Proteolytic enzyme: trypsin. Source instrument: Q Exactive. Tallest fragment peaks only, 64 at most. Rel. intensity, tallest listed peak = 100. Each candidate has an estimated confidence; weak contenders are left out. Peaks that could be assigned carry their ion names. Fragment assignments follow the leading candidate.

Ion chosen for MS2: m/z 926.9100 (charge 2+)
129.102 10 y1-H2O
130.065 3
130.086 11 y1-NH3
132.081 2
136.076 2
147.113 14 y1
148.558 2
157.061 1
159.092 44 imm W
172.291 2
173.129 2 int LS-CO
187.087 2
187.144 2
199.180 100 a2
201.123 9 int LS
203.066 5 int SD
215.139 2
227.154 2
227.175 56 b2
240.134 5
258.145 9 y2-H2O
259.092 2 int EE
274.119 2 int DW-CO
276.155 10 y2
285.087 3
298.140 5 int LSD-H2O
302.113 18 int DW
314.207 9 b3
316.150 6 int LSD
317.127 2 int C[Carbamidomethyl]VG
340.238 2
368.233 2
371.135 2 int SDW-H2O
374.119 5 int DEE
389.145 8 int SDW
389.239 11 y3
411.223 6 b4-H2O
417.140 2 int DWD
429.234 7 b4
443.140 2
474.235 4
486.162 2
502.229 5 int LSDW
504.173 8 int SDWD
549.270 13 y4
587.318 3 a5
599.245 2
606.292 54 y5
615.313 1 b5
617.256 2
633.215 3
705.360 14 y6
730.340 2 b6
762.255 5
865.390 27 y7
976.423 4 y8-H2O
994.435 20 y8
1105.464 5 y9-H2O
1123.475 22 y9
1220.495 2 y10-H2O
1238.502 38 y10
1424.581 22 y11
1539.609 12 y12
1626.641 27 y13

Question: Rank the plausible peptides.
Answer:
  ILSDWDEEC[Carbamidomethyl]VGC[Carbamidomethyl]LEK [0.99]

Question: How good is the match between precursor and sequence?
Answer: Against the calculated m/z of 926.9082, the error is +1.9 ppm.

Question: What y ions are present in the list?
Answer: y1, y2, y3, y4, y5, y6, y7, y8, y9, y10, y11, y12 and y13.